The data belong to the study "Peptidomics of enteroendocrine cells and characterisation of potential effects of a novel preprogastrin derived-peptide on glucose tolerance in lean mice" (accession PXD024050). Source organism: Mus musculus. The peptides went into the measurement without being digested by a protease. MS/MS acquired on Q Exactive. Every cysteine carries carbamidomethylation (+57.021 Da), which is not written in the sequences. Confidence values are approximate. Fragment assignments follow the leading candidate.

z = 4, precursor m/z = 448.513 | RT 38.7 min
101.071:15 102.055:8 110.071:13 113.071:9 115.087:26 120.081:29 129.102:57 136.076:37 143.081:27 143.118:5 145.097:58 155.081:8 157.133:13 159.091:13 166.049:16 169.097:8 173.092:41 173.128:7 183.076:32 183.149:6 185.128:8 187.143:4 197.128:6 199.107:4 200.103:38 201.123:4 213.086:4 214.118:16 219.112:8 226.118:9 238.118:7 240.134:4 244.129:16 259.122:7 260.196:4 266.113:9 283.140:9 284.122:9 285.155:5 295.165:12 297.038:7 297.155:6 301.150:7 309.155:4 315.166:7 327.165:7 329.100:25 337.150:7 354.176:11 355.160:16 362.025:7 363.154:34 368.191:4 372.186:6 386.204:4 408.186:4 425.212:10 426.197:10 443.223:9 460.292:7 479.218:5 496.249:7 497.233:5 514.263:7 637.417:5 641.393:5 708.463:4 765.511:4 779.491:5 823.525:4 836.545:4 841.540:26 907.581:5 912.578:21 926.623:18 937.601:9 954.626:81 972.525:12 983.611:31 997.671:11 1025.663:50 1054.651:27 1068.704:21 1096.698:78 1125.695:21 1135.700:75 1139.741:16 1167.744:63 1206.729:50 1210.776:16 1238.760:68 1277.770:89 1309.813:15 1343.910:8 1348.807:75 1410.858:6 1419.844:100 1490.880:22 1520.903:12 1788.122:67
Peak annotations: 101.071 imm. Q, 120.081 imm. F, 136.076 imm. Y, 183.076 b2-NH3, 200.103 b2, 214.118 AAA internal, 226.118 TAA-H2O internal, 240.134 AAP internal, 244.129 TAA internal, 283.140 b3-H2O, 284.122 b3-NH3, 285.155 AAAA internal, 295.165 y2, 301.150 b3, 315.166 TAAA internal, 354.176 b4-H2O, 355.160 b4-NH3, 372.186 b4, 425.212 b5-H2O, 426.197 b5-NH3, 443.223 b5, 460.292 KFAI internal, 496.249 b6-H2O, 497.233 b6-NH3, 514.263 b6, 1135.700 y9, 1206.729 y10, 1277.770 y11, 1348.807 y12, 1419.844 y13, 1490.880 y14
Assignment: AQTAAAAAPRIKKFAIY, probability 0.99
Mods: none
Calculated monoisotopic mass: 1790.0203 Da
Cleavages seen: 8 of 16
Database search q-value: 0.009
Protein match: Succinate dehydrogenase [ubiquinone] iron-sulfur subunit, mitochondrial (Sdhb, Q9CQA3)
Location: 31-47
Organism: Mus musculus
Stretches of unproven order: A1-Q2, P9-A15, I16-Y17